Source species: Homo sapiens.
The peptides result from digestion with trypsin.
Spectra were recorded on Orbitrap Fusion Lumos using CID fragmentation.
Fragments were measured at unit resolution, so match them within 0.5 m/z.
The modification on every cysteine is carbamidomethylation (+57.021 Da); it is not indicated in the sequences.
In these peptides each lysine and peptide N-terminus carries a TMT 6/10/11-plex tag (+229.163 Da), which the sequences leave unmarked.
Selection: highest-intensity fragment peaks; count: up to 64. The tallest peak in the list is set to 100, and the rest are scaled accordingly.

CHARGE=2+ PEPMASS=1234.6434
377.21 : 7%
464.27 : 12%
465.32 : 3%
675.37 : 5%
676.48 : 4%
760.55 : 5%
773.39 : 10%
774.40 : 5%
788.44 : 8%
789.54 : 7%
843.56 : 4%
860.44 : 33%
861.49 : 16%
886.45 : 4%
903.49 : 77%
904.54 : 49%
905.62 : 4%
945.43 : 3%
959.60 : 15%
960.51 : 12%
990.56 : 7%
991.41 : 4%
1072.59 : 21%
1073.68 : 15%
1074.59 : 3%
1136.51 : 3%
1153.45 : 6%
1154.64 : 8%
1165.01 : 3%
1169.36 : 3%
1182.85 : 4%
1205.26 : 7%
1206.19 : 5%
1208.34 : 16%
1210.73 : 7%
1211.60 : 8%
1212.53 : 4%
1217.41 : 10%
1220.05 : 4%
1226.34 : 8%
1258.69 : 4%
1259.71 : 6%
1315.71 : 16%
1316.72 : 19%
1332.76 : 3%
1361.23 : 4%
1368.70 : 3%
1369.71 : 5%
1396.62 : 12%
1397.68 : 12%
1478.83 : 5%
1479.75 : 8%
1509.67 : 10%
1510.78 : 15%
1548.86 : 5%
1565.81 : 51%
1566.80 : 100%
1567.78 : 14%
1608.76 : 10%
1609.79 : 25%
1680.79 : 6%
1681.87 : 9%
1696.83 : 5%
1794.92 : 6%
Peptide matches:
  FSPNLDSYGWLVSGGQSGLVR [secure]
Modifications: only the fixed ones
Calculated monoisotopic mass: 2467.2699 Da
Mass error: +1.0 ppm
Intensity explained: 58%
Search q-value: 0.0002
Taxon: Homo sapiens
Annotation: 377.21: b1 | 464.27: b2 | 465.32: b2 13C | 675.37: b4 | 760.55: a5 | 773.39: y8 | 774.40: y8 13C | 788.44: b5 | 843.56: y9-NH3 | 860.44: y9 | 861.49: y9 13C | 886.45: b6-NH3 | 903.49: b6 | 904.54: b6 13C | 945.43: y18-H2O^2 | 959.60: y10 | 990.56: b7 | 991.41: b7 13C | 1072.59: y11 | 1073.68: y11 13C | 1136.51: b8-NH3 | 1153.45: b8 | 1210.73: b9 | 1258.69: y12 | 1315.71: y13 | 1368.70: a10 | 1396.62: b10 | 1397.68: b10 13C | 1478.83: y14 | 1509.67: b11 | 1548.86: y15-NH3 | 1565.81: y15 | 1608.76: b12 | 1680.79: y16